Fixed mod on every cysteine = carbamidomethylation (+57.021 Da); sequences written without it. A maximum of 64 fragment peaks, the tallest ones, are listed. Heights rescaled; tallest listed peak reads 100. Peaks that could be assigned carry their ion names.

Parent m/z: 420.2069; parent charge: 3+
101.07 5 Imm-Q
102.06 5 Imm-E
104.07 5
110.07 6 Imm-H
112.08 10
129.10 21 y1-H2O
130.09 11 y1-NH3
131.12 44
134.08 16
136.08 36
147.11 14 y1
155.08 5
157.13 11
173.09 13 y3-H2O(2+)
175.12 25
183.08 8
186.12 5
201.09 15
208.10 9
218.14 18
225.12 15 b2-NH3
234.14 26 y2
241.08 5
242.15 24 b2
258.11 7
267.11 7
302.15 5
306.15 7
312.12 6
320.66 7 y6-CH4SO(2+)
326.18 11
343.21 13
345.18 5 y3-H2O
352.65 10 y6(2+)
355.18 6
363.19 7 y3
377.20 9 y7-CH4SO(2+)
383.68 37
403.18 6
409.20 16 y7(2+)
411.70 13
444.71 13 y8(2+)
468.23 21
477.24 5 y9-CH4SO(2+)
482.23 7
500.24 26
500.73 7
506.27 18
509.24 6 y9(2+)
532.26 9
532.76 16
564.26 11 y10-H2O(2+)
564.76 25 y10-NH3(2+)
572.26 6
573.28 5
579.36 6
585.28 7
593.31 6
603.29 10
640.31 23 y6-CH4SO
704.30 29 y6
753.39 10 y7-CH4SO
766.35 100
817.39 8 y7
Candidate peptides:
* LQEALGM[Oxidation]HESK [0.99]
Modifications: oxidation on M7 | Theoretical neutral mass: 1257.6023 Da | Explained intensity: 36% | Bonds covered: 7 of 10 | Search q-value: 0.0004 | Protein's organism: Homo sapiens | Precursor neutral mass: 1257.599 Da | Stretches of unproven order: L1-Q2, G6-H8

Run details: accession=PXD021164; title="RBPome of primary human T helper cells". organism=Homo sapiens. Sample conditions: material: CD4+ T helper cells (TH0 culture); treatment: UV crosslinking; extract: oligo-dT RNA interactome capture eluate, RNase treated. The protease used was trypsin. Fragmentation was carried out by HCD, with Q Exactive HF as the instrument.